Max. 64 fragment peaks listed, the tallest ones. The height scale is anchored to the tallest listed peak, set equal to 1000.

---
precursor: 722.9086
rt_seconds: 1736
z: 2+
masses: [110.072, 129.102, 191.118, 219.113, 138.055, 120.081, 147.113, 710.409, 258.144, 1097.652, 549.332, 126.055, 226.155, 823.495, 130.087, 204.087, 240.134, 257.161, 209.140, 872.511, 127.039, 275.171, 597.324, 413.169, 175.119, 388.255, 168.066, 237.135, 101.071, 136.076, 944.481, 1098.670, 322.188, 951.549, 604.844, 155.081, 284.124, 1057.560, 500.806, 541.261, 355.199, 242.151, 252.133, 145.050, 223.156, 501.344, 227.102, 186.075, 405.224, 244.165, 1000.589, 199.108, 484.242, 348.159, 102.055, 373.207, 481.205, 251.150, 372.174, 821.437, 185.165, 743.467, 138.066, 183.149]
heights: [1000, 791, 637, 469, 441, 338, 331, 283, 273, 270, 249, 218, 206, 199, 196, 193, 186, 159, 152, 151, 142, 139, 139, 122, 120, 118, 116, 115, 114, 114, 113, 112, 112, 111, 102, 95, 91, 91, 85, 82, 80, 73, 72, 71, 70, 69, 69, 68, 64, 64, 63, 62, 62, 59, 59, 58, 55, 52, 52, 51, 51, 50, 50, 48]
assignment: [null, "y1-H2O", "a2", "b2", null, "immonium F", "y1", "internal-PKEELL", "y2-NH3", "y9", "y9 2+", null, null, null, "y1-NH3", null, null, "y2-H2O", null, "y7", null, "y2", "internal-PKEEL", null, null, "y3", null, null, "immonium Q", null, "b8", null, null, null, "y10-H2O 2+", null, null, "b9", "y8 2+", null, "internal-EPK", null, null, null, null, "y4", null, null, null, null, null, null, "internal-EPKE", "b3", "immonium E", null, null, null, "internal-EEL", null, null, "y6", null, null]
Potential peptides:
#1 AFEPKEELLLQK (confidence 99%)
Chemical formula: C67H109N15O20
Calculated mass: 1443.7973 Da
Precursor mass error: +3.7 ppm
Intensity explained: 52%
Bond coverage: 9 of 11
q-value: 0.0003

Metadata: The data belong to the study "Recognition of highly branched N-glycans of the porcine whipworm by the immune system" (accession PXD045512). Biological source: Trichuris suis. The protease used was trypsin. Which instrument? Q Exactive.